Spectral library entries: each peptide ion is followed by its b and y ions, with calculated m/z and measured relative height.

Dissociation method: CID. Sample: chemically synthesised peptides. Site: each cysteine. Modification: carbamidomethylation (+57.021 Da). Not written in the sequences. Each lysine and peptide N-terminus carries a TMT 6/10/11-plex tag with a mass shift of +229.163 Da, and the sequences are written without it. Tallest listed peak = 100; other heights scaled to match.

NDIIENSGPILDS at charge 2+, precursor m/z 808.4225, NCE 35
334.161:10% y3
344.213:8% b1
459.240:17% b2
544.298:25% y5
572.324:40% b3
601.319:27% y6
685.408:100% b4
688.351:33% y7
814.451:42% b5
928.494:54% b6
931.437:35% y9
1015.526:48% b7
1044.521:12% y10
1072.547:73% b8
1272.632:2% y12
1282.684:62% b10

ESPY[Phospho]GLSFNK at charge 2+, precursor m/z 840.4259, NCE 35
359.213:38% b1
376.276:11% y1
419.255:2% y5++
446.245:75% b2
490.319:13% y2
543.298:1% b3
617.807:4% y8++
637.387:11% y3
661.323:6% y9++
724.419:23% y4
786.327:3% b4
894.525:8% y6
956.433:11% b6
1137.554:14% y7
1190.533:2% b8
1234.607:100% y8
1304.576:12% b9
1321.639:39% y9

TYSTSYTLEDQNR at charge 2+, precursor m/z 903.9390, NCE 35
289.162:1% y2
331.218:12% b1
417.220:71% y3
494.281:16% b2
532.247:29% y4
563.262:2% y9++
581.313:16% b3
661.290:11% y5
682.361:12% b4
738.834:3% y12++
769.393:20% b5
774.374:14% y6
875.422:25% y7
932.456:12% b6
1033.504:21% b7
1038.485:12% y8
1125.517:21% y9
1146.588:15% b8
1226.565:22% y10
1275.631:46% b9
1313.597:30% y11
1390.658:100% b10
1476.660:32% y12
1518.716:7% b11
1632.759:13% b12

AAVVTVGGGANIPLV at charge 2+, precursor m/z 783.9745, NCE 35
301.207:2% b1
328.223:42% y3
441.307:3% y4
471.313:5% b3
555.350:2% y5
570.381:7% b4
626.387:2% y6
671.429:5% b5
683.409:2% y7
740.430:3% y8
770.497:10% b6
797.452:4% y9
827.519:2% b7
884.540:2% b8
941.562:1% b9
997.568:2% y11
1012.599:5% b10
1096.636:1% y12
1126.642:3% b11
1239.726:100% b12

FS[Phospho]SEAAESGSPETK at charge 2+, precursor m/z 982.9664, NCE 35
376.276:2% y1
477.323:1% y2
703.419:4% y4
760.312:1% b4
790.451:1% y5
794.851:1% y13++
831.349:2% b5
847.472:2% y6
902.386:2% b6
934.504:100% y7
1031.428:2% b7
1063.547:1% y8
1134.584:2% y9
1205.621:2% y10
1421.696:2% y12

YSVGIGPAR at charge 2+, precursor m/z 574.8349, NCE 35
175.119:18% y1
246.156:2% y2
285.672:5% y6++
343.209:11% y3
393.234:35% b1
400.230:23% y4
480.266:53% b2
513.314:11% y5
570.336:18% y6
579.334:8% b3
636.355:68% b4
669.404:31% y7
749.440:100% b5
756.436:93% y8
806.461:84% b6
903.514:4% b7
974.551:41% b8

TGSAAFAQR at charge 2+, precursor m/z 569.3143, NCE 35
175.119:22% y1
303.178:14% y2
331.218:18% b1
332.182:2% y6++
374.215:9% y3
388.239:10% b2
404.209:2% y8++
475.271:16% b3
521.283:12% y4
546.308:43% b4
592.320:11% y5
617.346:100% b5
663.357:12% y6
750.389:15% y7
764.414:90% b6
807.411:70% y8
835.451:77% b7
963.510:61% b8

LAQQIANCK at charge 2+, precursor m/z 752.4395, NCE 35
343.254:38% b1
376.276:19% y1
414.291:32% b2
536.306:28% y2
542.350:38% b3
581.316:1% y8++
650.349:45% y3
670.409:57% b4
721.386:100% y4
783.493:46% b5
834.471:42% y5
854.530:23% b6
962.529:30% y6
968.573:16% b7
1090.588:30% y7
1128.603:12% b8
1161.625:52% y8